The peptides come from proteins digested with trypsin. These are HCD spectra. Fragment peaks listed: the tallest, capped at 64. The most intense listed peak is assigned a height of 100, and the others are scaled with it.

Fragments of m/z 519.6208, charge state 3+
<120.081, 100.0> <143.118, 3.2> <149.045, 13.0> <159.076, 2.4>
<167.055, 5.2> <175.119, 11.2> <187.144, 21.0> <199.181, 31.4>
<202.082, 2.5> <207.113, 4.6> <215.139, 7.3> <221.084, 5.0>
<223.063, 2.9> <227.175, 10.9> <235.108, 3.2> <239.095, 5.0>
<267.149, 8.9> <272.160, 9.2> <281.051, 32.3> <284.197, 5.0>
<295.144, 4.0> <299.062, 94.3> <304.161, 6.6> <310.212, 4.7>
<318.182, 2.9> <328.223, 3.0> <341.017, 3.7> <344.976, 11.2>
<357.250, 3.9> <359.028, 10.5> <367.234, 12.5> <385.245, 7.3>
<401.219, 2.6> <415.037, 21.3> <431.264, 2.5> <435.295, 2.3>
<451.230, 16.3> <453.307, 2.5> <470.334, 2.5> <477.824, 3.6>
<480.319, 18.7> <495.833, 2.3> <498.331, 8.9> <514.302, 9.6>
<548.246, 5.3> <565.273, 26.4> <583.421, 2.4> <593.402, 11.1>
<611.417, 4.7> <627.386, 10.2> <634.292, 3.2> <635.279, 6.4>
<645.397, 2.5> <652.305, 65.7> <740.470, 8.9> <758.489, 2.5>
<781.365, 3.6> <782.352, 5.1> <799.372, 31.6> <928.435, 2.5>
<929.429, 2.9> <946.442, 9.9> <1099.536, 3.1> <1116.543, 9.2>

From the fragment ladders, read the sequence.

Precursor (3+) at m/z 519.6208: neutral mass 1555.841 Da.

y ladder, read from the C-terminal end, beginning with water plus a proton (19.018):
y1 175.119: +156.101 = R
y2 304.161: +129.042 = E
y3 451.230: +147.069 = F
y4 565.273: +114.043 = N
y5 652.305: +87.032 = S
y6 799.372: +147.067 = F
y7 946.442: +147.070 = F
y9 1116.543: +170.101 = possibly A + V, or G + L/I
From the last y ion to the whole peptide (MH+): 440.30 = a gap (residues unknown)

b fragments, read from the N-terminus, starting with one proton (1.007):
b2 227.175: +226.168 = tentatively L/I + L/I
b3 328.223: +101.048 = T
b5 498.331: +170.108 = possibly A + V, or G + L/I
b6 611.417: +113.086 = L/I

Joining the ladders at b 328.223 and y 1116.543: 113.09 = L/I
Joining the ladders at b 498.331 and y 1116.543: 57.02 = G

Together the steps give [gap 226.168]TLGLFFSNFER, with each open stretch written as its mass. Mass does not tell L from I, so L stands for either.

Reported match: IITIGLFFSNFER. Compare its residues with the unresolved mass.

226.168 = II (calculated 226.168)
Whole peptide: calculated 1555.840 Da, measured 1555.841.

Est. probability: 99%
Marked peaks: 120.081: imm F; 175.119: y1; 187.144: int IT-CO; 199.181: a2; 202.082: int SN; 207.113: int FS-CO; 215.139: int IT; 227.175: b2; 235.108: int FS; 267.149: int FF-CO; 272.160: int TIG; 284.197: int IGL; 295.144: int FF; 304.161: y2; 310.212: b3-H2O; 318.182: int GLF; 328.223: b3; 385.245: int ITIG; 431.264: int IGLF; 451.230: y3; 470.334: a5; 480.319: b5-H2O; 498.331: b5; 548.246: y4-NH3; 565.273: y4; 583.421: a6; 593.402: b6-H2O; 611.417: b6; 634.292: y5-H2O; 635.279: y5-NH3; 652.305: y5; 740.470: b7-H2O; 781.365: y6-H2O; 782.352: y6-NH3; 799.372: y6; 928.435: y7-H2O; 946.442: y7; 1116.543: y9